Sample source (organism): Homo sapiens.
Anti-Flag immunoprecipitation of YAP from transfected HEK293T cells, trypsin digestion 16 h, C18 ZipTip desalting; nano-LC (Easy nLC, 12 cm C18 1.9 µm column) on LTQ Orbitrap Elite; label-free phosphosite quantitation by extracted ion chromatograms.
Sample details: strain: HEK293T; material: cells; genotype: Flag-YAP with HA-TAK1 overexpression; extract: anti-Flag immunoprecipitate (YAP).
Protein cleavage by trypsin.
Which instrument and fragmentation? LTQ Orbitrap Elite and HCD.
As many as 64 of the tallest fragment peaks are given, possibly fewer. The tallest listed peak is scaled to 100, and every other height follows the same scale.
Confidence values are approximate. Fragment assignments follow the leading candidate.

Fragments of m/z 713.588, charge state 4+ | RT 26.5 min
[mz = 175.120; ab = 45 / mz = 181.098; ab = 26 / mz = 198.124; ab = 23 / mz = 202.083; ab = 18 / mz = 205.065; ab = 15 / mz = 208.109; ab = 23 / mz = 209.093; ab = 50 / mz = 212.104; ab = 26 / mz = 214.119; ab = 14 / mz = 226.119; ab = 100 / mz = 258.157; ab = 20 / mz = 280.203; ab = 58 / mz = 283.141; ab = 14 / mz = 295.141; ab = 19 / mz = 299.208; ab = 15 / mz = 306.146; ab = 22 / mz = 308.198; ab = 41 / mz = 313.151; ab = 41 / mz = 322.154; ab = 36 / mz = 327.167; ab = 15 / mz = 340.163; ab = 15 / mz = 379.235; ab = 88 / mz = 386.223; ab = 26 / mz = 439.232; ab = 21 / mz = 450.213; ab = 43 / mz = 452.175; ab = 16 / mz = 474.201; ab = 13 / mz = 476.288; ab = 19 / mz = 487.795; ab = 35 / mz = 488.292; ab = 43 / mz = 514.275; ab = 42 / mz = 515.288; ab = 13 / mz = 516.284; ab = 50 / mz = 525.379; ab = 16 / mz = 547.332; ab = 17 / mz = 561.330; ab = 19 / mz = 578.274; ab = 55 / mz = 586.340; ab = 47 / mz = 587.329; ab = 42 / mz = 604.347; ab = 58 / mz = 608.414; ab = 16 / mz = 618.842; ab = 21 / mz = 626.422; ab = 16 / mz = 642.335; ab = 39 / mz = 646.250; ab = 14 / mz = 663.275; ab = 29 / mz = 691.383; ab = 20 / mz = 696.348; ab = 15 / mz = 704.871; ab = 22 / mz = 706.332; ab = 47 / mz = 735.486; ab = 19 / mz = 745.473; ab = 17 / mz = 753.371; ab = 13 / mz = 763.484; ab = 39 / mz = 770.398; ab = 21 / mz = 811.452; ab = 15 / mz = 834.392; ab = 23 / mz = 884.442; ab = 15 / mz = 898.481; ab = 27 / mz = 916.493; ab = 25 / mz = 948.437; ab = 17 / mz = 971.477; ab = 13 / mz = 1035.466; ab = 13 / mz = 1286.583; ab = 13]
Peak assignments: 175.120 = y1 +R, 322.154 = y2 +M[+15.9949], 450.213 = y3 +Q, 578.274 = y4 +Q, 706.332 = y5 +Q, 834.392 = y6 +Q, 948.437 = y7 +N, 1035.466 = y8 +S, 226.119 = b2 +QP, 604.347 = b6, 916.493 = b9 +PQS, 258.157 = y2-CH4SO, 514.275 = y4-CH4SO, 642.335 = y5-CH4SO, 770.398 = y6-CH4SO, 884.442 = y7-CH4SO, 1286.583 = y12-CH4SO, 208.109 = b2-H2O, 209.093 = b2-NH3, 306.146 = b3-NH3, 516.284 = b5-NH3, 586.340 = b6-H2O, 811.452 = b8-H2O, 898.481 = b9-H2O, 198.124 = a2, 202.083 = internal SN, 205.065 = internal M[+15.9949]G, 214.119 = internal GGV, 283.141 = internal PQG, 295.141 = internal PQS-H2O, 308.198 = internal PPL, 313.151 = internal PQS, 340.163 = internal PQGG, 379.235 = internal PPLA, 439.232 = internal PQGGV, 476.288 = internal PPPLA
Peptide: QPPPLAPQSPQGGVM[+15.9949]GGSNSNQQQQM[+15.9949]R - probable, 90%
Mods: oxidation on M15 and oxidation on M26
Chemical formula: C115H187N39O42S2
Calculated monoisotopic mass: 2850.3137 Da
Explained intensity: 65%
Bonds covered: 11 of 26
Source protein: Transcriptional coactivator YAP1 (YAP1, P46937)
Location: 281-307
Species: Homo sapiens